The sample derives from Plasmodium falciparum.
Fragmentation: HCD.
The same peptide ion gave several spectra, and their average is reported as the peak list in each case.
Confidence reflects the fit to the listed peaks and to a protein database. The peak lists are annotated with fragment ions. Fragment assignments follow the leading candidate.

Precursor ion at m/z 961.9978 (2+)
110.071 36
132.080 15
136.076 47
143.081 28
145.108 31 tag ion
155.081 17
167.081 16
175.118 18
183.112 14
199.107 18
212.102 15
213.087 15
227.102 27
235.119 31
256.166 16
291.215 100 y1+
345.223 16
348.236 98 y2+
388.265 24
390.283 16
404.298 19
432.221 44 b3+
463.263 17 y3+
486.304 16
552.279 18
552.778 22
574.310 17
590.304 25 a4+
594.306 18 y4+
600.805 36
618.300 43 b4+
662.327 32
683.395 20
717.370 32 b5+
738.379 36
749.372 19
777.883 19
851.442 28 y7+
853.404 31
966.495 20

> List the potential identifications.
1. [+144.1021]-ASEWVQQVSGLMDGK[+144.1021] - 99%

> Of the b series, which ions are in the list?
b3, b4 and b5.

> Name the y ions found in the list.
y1, y2, y3, y4 and y7.